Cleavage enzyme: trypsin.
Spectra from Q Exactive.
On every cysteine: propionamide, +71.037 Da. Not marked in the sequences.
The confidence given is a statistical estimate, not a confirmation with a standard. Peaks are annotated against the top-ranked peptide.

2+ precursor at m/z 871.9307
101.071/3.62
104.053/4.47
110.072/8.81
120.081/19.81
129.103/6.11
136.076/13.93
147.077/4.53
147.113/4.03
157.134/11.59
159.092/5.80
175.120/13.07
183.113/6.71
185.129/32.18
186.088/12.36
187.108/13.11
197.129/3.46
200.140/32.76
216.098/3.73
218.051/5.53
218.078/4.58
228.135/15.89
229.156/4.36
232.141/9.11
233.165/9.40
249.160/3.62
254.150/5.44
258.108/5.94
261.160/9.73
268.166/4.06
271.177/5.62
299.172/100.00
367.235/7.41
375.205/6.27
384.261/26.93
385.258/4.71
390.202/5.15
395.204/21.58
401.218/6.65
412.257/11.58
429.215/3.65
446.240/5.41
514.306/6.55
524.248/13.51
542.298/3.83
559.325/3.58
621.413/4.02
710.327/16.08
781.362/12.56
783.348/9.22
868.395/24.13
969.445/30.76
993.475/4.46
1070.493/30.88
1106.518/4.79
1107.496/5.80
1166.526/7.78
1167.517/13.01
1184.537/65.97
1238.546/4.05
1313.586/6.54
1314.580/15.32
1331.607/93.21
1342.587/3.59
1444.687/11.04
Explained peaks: 120.081 is imm(F) | 136.076 is imm(Y) | 157.134 is a2 | 159.092 is imm(W) | 175.120 is y1 | 185.129 is b2 | 186.088 is int AN | 200.140 is int NI-28 | 216.098 is int NT | 228.135 is int NI | 232.141 is y2 | 233.165 is int IF-28 | 261.160 is int IF | 271.177 is a3 | 299.172 is b3 | 375.205 is int NIF | 384.261 is a4 | 395.204 is y3 | 412.257 is b4 | 446.240 is int ANIF | 524.248 is y4 | 542.298 is b5-17 | 559.325 is b5 | 710.327 is y5 | 781.362 is y6 | 868.395 is y7 | 969.445 is y8 | 1070.493 is y9 | 1166.526 is y10-18 | 1167.517 is y10-17 | 1184.537 is y10 | 1313.586 is y11-18 | 1314.580 is y11-17 | 1331.607 is y11 | 1444.687 is y12
Putative IDs:
  LANIFNTTSAWEYGR	secure
Mods: none
Theoretical neutral mass: 1741.8424 Da
Mass error: +2.6 ppm
Share of listed intensity explained: 82%
Observed mass: 1741.847 Da
Residues the ladder does not order: L1-A2